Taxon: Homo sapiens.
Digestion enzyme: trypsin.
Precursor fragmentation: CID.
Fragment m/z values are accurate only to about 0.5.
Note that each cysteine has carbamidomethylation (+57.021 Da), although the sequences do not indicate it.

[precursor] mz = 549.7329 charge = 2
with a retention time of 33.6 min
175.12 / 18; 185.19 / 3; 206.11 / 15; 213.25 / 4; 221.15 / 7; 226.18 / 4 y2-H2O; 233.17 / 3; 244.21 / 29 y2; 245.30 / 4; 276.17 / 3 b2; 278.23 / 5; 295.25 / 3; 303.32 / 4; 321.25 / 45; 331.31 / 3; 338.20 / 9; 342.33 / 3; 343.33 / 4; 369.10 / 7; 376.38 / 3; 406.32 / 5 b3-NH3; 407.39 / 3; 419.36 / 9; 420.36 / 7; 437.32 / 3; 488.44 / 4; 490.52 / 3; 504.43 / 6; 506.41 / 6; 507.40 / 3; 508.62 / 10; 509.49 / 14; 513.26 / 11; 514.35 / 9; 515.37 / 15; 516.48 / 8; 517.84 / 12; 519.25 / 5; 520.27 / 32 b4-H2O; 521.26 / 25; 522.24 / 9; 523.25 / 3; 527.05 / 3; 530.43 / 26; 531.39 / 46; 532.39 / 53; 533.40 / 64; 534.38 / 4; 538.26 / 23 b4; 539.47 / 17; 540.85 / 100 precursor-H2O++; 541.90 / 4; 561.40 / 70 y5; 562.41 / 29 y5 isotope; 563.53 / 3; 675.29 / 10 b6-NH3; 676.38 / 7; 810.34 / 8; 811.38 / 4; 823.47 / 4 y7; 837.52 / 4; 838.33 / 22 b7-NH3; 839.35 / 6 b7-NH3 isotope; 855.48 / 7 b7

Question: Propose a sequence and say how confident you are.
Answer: QM[Oxidation]M[Oxidation]DPGYPK - 0.98

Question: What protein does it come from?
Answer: Macrophage metalloelastase (MMP12, P39900), residues 408 to 416.